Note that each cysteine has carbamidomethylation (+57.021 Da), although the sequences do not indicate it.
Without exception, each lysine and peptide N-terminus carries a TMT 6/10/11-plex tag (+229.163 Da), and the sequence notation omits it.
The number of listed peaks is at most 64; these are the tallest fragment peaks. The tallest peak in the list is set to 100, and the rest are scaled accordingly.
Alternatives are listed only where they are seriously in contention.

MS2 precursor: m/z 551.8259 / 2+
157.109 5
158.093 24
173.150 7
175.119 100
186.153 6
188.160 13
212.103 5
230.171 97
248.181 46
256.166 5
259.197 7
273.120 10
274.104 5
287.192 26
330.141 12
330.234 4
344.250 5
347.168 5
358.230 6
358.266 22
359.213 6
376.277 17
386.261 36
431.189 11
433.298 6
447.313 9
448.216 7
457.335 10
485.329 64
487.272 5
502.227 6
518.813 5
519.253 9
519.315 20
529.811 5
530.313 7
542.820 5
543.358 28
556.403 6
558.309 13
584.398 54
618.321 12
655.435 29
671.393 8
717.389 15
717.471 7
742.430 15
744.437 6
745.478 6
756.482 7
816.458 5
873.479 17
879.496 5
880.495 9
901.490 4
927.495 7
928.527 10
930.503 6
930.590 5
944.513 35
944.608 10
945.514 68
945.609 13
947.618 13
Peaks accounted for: 157.11 = y1-H2O; 158.09 = y1-NH3; 175.12 = y1; 230.17 = cleaved tag; 259.20 = a1; 273.12 = y2-NH3; 274.10 = TGD internal; 287.19 = b1; 330.14 = y3-NH3; 347.17 = y3; 358.27 = a2; 386.26 = b2; 431.19 = y4-NH3; 448.22 = y4; 457.34 = a3; 485.33 = b3; 502.23 = y5-NH3; 519.25 = y5; 542.82 = p-H2O^2; 556.40 = a4; 584.40 = b4; 618.32 = y6; 655.44 = b5; 717.39 = y7; 756.48 = b6; 816.46 = y8; 928.53 = b8
Shortlist:
  GVVVATGDR, 99%
Modifications: only the fixed ones
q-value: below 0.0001
Protein: Sodium/potassium-transporting ATPase subunit alpha-3 (Atp1a3, Q6PIC6)
Protein's organism: Mus musculus
Precursor neutral mass: 1101.637 Da
Stretches of unproven order: G7-D8

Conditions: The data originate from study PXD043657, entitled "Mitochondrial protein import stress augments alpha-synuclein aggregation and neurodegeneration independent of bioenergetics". The sample originates from Mus musculus. Experimental condition: material: spinal cord, Triton X-100 insoluble fraction; extract: 0.5% Triton X-100 insoluble fraction. Proteins were digested with trypsin. Note that the instrument was Orbitrap Fusion Lumos.